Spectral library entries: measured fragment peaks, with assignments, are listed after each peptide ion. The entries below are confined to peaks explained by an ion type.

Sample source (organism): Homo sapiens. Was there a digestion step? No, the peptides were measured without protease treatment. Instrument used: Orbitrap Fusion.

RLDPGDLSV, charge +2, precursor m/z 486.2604
654.320 100 [b6]
385.219 42 [b3]
767.403 16 [b7]
205.118 14 [y2]
118.086 8 [y1]
836.426 7 [b8-H2O]
187.107 7 [y2-H2O]
854.438 6 [b8]
826.442 5 [a8]
539.293 5 [b5]
637.294 4 [b6-NH3]
739.406 3 [a7]
270.108 2 [internal DPG]
368.193 2 [b3-NH3]
270.192 2 [b2]
201.123 1 [internal LS]
173.128 1 [internal LS-CO]
367.209 1 [b3-H2O]
Confidence in the match: almost certain